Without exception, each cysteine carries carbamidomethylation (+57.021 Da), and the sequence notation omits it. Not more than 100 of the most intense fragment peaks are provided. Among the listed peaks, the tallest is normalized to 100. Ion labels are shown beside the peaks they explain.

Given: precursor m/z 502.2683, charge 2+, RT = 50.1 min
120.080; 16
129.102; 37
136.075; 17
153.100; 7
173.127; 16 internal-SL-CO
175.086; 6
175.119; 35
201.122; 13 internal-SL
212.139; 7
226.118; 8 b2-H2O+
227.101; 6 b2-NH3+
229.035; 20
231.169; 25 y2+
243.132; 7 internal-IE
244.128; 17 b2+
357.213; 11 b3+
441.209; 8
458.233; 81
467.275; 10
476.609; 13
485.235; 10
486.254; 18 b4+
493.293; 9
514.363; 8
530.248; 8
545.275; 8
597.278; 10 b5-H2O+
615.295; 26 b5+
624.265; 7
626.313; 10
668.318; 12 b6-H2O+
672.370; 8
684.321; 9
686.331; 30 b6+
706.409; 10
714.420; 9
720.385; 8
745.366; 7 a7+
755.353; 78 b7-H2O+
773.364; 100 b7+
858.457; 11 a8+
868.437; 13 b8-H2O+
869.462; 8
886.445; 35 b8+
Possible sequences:
1) KDIEEASLV, 99%
Formula: C43H74N10O17
Intensity explained: 55%
Species: Homo sapiens
Observed mass: 1002.522 Da
Residues whose order the peaks leave open: K1-D2

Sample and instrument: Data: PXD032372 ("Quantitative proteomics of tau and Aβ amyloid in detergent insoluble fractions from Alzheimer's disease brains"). In terms of species, the sample is from Homo sapiens. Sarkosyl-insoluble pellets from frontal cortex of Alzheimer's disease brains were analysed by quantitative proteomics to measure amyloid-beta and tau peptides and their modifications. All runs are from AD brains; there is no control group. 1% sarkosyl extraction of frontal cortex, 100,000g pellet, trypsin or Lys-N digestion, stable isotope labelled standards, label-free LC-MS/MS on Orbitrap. Protein cleavage by Lys-N. MS2 spectra: HCD, acquired on Orbitrap Eclipse.